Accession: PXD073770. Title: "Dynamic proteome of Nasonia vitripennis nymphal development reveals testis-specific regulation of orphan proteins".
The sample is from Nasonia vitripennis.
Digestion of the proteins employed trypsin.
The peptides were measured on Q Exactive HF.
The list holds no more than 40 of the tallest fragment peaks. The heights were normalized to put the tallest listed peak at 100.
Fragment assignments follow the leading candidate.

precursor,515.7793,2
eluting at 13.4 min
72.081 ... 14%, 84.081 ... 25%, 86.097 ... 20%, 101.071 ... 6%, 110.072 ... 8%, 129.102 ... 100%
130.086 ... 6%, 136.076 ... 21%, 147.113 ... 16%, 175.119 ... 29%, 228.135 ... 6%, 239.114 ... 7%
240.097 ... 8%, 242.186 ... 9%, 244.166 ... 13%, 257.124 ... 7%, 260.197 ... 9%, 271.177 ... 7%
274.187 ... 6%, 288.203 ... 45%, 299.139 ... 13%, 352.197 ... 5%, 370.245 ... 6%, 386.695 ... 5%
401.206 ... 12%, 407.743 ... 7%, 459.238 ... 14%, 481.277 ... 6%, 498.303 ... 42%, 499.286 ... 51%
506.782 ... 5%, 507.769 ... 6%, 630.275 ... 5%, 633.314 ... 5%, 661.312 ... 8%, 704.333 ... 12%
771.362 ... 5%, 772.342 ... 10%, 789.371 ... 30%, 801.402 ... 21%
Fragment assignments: [(175.119, "y1 +R"), (288.203, "y2 +I"), (661.312, "y5 +EED"), (789.371, "y6 +Q"), (459.238, "y7(2+) +K"), (242.186, "b2 +IK"), (370.245, "b3 +Q"), (499.286, "b4 +E"), (271.177, "y2-17"), (771.362, "y6-18"), (772.342, "y6-17"), (481.277, "b4-18"), (84.081, "imm(K-17)"), (86.097, "imm(L/I)"), (101.071, "imm(Q)")]
Possible identities:
1. IKQEEDIR (secure, 99%)
Modified residues: none
Formula: C43H75N13O16
Calculated monoisotopic mass: 1029.5455 Da
Mass error: -1.4 ppm
Order not fixed by the main ion series: E5-D6